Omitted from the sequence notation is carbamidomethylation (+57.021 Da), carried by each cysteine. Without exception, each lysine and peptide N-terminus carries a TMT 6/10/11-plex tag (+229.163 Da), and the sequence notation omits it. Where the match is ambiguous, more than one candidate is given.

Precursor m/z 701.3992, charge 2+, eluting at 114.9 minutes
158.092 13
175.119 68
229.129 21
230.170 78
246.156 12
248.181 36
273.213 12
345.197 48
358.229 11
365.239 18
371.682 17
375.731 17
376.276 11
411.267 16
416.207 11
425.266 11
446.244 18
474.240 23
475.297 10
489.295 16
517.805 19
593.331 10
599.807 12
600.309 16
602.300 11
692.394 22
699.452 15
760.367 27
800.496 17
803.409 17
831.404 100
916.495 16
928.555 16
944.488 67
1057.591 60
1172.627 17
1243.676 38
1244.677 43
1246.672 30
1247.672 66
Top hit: DEQTGAIIVAR - 99%
PTMs: only the fixed ones | Formula: C57[13C]4H105N16[15N]O20 | Calculated mass: 1400.7826 Da | Error: +0.9 ppm | Matched intensity: 54% | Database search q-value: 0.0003 | Protein match: MAGUK p55 subfamily member 7 (MPP7, Q5T2T1) | Position in protein: 156-166 | Species: Homo sapiens | Observed mass: 1400.784 Da | Order taken from the database: I8-V9
Fragment ions:
- y1-17, 158.092
- y1, 175.119
- y2-17, 229.129
- tag ion, 230.170
- y2, 246.156
- b1, 345.197
- a2, 446.244
- b2, 474.240
- b3, 602.300
- prec-18^2+, 692.394
- y7, 699.452
- b5, 760.367
- y8, 800.496
- a6, 803.409
- b6, 831.404
- a7, 916.495
- y9, 928.555
- b7, 944.488

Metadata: Sample species: Homo sapiens. Proteins were digested with trypsin. Instrument: Q Exactive (fragmentation by HCD).